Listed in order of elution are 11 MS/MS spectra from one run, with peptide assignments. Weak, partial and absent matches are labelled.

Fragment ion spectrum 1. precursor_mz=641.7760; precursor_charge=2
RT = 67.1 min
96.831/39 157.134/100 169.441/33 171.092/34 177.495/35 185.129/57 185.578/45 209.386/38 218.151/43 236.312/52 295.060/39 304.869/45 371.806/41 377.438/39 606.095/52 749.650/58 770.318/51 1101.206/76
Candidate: unassigned

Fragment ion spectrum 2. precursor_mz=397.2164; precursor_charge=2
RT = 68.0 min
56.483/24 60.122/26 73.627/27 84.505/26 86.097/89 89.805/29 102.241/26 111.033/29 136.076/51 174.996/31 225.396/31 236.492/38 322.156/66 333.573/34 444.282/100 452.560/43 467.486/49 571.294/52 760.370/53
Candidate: no peptide assigned

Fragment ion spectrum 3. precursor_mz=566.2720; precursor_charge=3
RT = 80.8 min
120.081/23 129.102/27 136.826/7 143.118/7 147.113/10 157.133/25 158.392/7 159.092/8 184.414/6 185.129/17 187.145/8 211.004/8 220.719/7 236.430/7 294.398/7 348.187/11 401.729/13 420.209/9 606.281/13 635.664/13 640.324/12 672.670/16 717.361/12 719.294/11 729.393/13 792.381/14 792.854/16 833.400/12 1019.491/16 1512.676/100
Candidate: LASVDQFRDAMDNSK
Confidence: leaning, 70%
Runners-up: other [doubtful, 30%]
Peak assignments: y1 = 147.113; y3 = 348.187; y10^2+ = 606.281; y13 = 1512.676; b2 = 185.129; y1-18 = 129.102; a2 = 157.133; immonium F = 120.081

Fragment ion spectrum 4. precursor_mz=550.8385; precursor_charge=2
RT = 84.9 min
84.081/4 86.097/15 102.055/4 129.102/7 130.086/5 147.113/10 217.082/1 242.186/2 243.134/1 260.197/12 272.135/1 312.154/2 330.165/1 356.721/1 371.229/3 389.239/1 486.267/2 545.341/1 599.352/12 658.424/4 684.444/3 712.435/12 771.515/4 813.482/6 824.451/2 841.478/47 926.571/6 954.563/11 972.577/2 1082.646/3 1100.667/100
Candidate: KIKNLDELK
Confidence: fairly confident, 85%
Runners-up: other [doubtful, 15%]
Protein: Metal ABC transporter substrate-binding protein (JG555_15695, A0A7T8J8Q5)
Organism: Salmonella enterica
Residues whose order the peaks leave open: K3-D6
Peak assignments: y1 = 147.113; y2 = 260.197; y3 = 389.239; y8 = 972.577; b2 = 242.186; b6 = 712.435; b6^2+ = 356.721; b7 = 841.478; b8 = 954.563; y1-18 = 129.102; y1-17 = 130.086; y3-18 = 371.229; b7-17 = 824.451; a6 = 684.444; a7 = 813.482; a8 = 926.571; parent = 1100.667; internal EL = 243.134; immonium K-17 = 84.081; immonium L/I = 86.097; immonium E = 102.055

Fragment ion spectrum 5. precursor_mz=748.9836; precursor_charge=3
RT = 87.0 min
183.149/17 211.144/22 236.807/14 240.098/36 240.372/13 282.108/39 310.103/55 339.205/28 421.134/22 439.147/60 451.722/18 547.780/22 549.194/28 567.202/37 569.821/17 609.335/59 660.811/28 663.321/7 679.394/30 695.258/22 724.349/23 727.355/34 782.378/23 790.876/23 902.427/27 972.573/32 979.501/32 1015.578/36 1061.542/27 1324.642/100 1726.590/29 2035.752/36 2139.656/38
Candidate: unknown

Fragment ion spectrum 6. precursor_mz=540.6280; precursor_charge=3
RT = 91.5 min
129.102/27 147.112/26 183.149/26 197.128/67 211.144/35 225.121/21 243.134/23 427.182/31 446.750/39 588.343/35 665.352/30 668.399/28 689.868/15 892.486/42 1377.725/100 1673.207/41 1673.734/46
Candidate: ELSDLGIKEFVNQK
Confidence: fairly confident, 90%
Residues whose order the peaks leave open: E1-L2, S3-D4, L5-I7, K8-Q13
Peak assignments: y1 = 147.112; y7 = 892.486; y7^2+ = 446.750; y10^2+ = 588.343; y12 = 1377.725; b2 = 243.134; y1-18 = 129.102; b2-18 = 225.121; b4-18 = 427.182

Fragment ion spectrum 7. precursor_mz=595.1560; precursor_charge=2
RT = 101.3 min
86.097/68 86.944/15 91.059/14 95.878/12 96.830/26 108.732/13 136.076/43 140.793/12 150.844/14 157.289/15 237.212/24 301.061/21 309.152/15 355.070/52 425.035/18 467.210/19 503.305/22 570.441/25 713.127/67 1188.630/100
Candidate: no reliable match

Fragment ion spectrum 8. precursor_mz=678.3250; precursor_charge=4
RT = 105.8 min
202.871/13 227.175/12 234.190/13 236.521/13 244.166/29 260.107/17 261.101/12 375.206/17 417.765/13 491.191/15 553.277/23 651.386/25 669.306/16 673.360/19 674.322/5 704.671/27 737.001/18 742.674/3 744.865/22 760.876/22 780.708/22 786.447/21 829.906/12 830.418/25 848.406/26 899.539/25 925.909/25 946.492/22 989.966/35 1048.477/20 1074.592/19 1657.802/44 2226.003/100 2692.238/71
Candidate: QMLLDMGYTHAMNMGGISRLDMPK
Confidence: fairly confident, 90%
Residues whose order the peaks leave open: Q1-M2, L3-M6, G7-T9, A11-D21, P23-K24
Peak assignments: y2 = 244.166; y3 = 375.206; y14^2+ = 760.876; y15 = 1657.802; y15^3+ = 553.277; y18^2+ = 989.966; b2 = 260.107

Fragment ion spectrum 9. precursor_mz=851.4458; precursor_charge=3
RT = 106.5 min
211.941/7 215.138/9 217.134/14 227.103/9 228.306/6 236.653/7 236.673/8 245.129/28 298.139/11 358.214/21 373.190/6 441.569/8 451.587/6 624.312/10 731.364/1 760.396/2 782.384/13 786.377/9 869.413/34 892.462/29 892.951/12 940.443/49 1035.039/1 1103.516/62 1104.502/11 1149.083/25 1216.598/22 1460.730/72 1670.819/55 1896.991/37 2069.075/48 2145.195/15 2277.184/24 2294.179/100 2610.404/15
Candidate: SAVPEATLIVDANESWRPEGLAAR
Confidence: tentative, 60%
Runners-up: other [tentative, 40%]
Peak assignments: y14^2+ = 786.377; y15 = 1670.819; y16^2+ = 892.462; y17 = 1896.991; y19 = 2069.075; y19^2+ = 1035.039; internal PEA = 298.139
Further peaks fit a co-eluting peptide: EIPFLYASSAATYGGR, charge 2, m/z 851.93; its peaks: y6 = 624.312; y9 = 869.413; y10 = 940.443; y11 = 1103.516; y12 = 1216.598

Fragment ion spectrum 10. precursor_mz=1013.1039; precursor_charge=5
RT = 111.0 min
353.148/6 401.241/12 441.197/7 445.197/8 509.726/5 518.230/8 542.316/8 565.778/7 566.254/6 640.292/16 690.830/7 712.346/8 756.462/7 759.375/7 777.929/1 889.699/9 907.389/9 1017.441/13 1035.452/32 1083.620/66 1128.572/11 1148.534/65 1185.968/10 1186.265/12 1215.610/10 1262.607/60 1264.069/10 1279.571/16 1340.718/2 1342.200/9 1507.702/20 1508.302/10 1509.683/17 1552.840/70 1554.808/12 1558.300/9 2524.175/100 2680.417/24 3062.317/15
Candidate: no confident match

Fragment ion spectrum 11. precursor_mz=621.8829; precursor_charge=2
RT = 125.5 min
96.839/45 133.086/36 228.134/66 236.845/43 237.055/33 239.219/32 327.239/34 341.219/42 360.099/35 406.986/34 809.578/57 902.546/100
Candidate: LNLIAPVLFSR
Confidence: tentative, 55%
Runners-up: other [tentative, 45%]
Peak assignments: y8 = 902.546; b2 = 228.134; b3 = 341.219

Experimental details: Organism: Salmonella enterica subsp. enterica serovar Typhimurium str. 14028S. Proteins were proteolysed with trypsin. Spectra from Q Exactive.